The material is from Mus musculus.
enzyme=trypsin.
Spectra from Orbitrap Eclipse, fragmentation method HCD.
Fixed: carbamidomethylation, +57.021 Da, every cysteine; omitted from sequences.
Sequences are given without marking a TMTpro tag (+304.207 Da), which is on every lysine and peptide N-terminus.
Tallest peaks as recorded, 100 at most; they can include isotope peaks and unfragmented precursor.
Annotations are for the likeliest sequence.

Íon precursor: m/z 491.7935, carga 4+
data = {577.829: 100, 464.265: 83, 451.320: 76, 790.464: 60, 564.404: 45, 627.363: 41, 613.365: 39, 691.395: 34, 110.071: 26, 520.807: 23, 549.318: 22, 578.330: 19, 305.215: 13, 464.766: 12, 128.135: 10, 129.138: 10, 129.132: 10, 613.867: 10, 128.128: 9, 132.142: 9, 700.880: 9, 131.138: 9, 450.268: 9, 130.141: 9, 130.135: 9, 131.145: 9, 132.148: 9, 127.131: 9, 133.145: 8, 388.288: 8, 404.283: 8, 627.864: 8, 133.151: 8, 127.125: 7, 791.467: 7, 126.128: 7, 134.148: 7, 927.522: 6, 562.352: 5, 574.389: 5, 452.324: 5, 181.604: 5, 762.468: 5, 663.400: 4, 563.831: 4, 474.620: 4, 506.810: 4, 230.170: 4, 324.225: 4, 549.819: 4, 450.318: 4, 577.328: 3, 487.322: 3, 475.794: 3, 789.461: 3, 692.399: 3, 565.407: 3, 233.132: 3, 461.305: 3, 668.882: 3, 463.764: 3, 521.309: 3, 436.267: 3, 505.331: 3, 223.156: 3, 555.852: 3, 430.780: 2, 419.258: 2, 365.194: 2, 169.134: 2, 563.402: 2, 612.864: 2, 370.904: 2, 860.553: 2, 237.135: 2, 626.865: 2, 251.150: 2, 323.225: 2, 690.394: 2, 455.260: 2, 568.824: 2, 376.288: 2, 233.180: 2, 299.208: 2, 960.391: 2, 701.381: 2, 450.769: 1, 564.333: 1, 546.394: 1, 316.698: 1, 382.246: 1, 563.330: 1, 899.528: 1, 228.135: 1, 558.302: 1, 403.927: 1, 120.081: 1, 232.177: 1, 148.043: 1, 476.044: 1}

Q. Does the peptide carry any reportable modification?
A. Yes (oxidation on M11).

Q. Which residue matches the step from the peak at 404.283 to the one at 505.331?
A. The gap equals 101.048 and corresponds to threonine (T), which has a residue mass of 101.048.

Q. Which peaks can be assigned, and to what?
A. 577.829 = b9^2+; 464.265 = b6^2+; 451.320 = y1; 790.464 = b5; 564.404 = y2; 627.363 = b10^2+; 691.395 = b4; 110.071 = immonium H; 520.807 = b7^2+; 549.318 = b8^2+; 578.330 = b9^2+ M+1; 305.215 = intact tag; 464.766 = b6^2+ M+1; 128.135 = reporter; 129.138 = reporter; 129.132 = reporter; 128.128 = reporter; 132.142 = reporter; 700.880 = b11^2+; 131.138 = reporter; 130.141 = reporter; 130.135 = reporter; 131.145 = reporter; 132.148 = reporter; 127.131 = reporter; 133.145 = reporter; 404.283 = b1; 627.864 = b10^2+ M+1; 133.151 = reporter; 127.125 = reporter; 791.467 = b5 M+1; 126.128 = reporter; 134.148 = reporter; 927.522 = b6; 562.352 = b3; 452.324 = y1 M+1; 762.468 = a5; 663.400 = a4; 549.819 = b8^2+ M+1; 487.322 = b2-H2O; 475.794 = prec-CH4SO^4+; 692.399 = b4 M+1; 565.407 = y2 M+1; 521.309 = b7^2+ M+1; 505.331 = b2; 223.156 = int(HI-CO); 365.194 = int(HIGG); 860.553 = y6-CH4SO; 237.135 = int(VH); 251.150 = int(HI); 455.260 = b6-H2O^2+; 568.824 = b9-H2O^2+; 376.288 = a1; 701.381 = b11^2+ M+1; 546.394 = y2-H2O; 899.528 = a6; 228.135 = int(IGG); 476.044 = prec-CH4SO^4+ M+1

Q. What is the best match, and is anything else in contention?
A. VTGEVHIGGVM(+15.99)LK (prob. 0.99)

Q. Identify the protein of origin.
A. Fermitin family homolog 2 (Fermt2, Q8CIB5), residues 35 to 47.

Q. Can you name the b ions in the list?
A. b1, b2, b3, b4, b5, b6, b7, b8, b9, b10 and b11.

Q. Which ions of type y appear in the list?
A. y1 and y2.

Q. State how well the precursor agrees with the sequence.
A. m/z (calc) = 491.7928; error = +1.4 ppm.